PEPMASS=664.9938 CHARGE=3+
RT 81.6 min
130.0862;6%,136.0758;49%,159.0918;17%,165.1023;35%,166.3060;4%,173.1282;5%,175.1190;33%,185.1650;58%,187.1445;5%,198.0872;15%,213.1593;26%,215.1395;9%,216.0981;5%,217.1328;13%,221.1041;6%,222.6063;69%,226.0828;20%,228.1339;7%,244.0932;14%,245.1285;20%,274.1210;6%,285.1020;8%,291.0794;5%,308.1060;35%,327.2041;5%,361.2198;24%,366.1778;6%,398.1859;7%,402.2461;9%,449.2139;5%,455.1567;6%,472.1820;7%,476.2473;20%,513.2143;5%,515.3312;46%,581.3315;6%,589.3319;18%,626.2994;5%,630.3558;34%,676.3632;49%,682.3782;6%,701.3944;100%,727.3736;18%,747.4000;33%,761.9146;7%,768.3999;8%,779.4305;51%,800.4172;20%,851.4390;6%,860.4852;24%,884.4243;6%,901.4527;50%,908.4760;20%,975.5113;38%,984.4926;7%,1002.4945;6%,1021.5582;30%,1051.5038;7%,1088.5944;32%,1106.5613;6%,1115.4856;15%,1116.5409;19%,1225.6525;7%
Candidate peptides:
#1 ENYTIM(ox)HLDLASLDSVR, confident, 99%
Modifications: oxidation on M6
Formula: C85H137N23O30S
Intensity explained: 32%
Backbone bonds with an ion: 11 of 16
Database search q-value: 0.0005
Residues whose order the peaks leave open: E1-N2, Y3-M6, S15-V16
Annotated peaks: 676.3632 y6, 136.0758 imm(Y), 975.5113 y9, 175.1190 y1, 747.4000 y7, 1088.5944 y10, 860.4852 y8, 361.2198 y3, 476.2473 y4, 226.0828 b2-18, 589.3319 y5, 1115.4856 b9-18, 244.0932 b2, 1225.6525 y11, 398.1859 int IM(ox)H, 366.1778 int HLD, 513.2143 int M(ox)HLD, 216.0981 a2

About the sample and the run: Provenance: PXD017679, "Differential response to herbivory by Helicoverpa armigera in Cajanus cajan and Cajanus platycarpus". organism=Cajanus cajan. Sample details: material: leaf. Proteolysis: trypsin. Run on Q Exactive HF.